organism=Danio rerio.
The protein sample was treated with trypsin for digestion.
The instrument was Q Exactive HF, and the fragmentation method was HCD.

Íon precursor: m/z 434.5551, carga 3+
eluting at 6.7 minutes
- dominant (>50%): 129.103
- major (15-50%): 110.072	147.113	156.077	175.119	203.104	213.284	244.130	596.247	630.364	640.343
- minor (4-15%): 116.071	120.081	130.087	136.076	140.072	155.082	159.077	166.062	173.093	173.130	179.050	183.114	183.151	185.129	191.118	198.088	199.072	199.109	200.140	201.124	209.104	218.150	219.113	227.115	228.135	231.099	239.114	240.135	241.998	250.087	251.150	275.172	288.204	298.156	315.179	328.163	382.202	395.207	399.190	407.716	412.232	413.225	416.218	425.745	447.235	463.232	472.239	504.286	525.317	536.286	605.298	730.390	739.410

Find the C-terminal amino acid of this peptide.
Lysine, written K.

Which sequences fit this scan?
1. TEKEAAM[Oxidation]LHGAK: 99%

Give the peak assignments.
y1-H2O	129.103
imm(H)	110.072
a2	203.104
y1	147.113
y2-H2O	200.140
y10++	536.286
y3	275.172
y1-NH3	130.087
parent-CH4SO+++	413.225
y10-CH4SO++	504.286
y5	525.317
b2	231.099
y4	412.232
y2	218.150
y6-NH3++	328.163
y2-NH3	201.124
y8++	407.716
y9-H2O++	463.232
y4-NH3	395.207
y9++	472.239

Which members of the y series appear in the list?
y1, y2, y3, y4, y5, y8, y9 and y10.

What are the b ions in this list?
b2.

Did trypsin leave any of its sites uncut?
1, on the C-terminal side of K3.

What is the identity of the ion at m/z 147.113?
The identity of the m/z 147.113 peak is y1: the last residue (K), charge 1+.